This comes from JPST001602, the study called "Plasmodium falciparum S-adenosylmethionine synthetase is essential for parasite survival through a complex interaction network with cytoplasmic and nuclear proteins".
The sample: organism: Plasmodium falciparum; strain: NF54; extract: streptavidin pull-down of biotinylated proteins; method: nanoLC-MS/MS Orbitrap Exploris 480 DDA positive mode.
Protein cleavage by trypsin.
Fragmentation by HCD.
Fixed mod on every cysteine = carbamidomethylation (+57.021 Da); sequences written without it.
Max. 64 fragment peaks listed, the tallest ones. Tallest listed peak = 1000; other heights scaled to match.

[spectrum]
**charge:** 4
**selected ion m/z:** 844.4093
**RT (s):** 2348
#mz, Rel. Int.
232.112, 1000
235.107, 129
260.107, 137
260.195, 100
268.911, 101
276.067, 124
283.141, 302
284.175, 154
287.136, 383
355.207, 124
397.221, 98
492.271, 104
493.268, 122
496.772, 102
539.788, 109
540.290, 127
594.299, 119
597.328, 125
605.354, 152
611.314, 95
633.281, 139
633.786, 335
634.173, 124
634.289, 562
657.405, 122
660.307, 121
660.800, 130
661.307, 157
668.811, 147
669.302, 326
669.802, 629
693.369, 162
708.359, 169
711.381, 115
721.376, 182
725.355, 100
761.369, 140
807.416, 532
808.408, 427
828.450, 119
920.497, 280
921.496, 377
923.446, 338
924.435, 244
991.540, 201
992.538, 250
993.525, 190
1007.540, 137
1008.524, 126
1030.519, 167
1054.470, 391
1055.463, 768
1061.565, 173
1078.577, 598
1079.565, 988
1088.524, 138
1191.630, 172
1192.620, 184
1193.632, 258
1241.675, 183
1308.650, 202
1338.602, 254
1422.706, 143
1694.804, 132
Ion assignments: 260.20 (y2 +LK); 1007.54 (y8); 1193.63 (y9 +W); 597.33 (y9²⁺); 1308.65 (y10 +D); 711.38 (y11²⁺ +I); 1030.52 (y17²⁺); 1241.68 (y21²⁺); 260.11 (b2 +CV); 232.11 (a2)
Interpretation: CVDCDNEPVLLHTEATVIDWYDNKNILK, probability 90%
PTMs: only the fixed ones
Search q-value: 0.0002
Order not fixed by the main ion series: C1-V2, D3-E7, P8-L11, H12-V17, Y21-I26, L27-K28